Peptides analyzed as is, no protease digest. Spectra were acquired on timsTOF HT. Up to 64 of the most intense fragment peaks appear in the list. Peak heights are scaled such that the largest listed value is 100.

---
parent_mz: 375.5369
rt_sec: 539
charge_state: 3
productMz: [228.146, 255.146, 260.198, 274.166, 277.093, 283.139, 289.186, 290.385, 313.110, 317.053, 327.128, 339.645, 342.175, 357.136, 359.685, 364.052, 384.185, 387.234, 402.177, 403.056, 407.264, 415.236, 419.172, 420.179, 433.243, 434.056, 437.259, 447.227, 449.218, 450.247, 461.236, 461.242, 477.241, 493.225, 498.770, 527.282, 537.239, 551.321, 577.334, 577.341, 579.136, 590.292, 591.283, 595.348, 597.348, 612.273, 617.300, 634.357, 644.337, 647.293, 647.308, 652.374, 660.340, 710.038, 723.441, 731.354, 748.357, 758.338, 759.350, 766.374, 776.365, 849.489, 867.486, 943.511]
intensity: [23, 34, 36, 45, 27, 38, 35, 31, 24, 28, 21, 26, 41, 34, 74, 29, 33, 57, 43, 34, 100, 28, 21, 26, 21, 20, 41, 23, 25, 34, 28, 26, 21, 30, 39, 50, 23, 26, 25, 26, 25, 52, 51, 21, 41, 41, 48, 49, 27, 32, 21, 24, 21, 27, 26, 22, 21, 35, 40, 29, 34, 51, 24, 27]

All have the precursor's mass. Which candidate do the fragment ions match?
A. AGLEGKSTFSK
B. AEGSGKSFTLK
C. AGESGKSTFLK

The answer is C.

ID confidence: near certain
Ion assignments:
260.20 → y(2)
407.26 → y(3)
595.35 → y(5)
723.44 → y(6)
867.49 → y(8)
498.77 → y(9)++
527.28 → y(10)++
617.30 → b(7)
577.33 → y(5)-H2O
849.49 → y(8)-H2O
327.13 → b(4)-H2O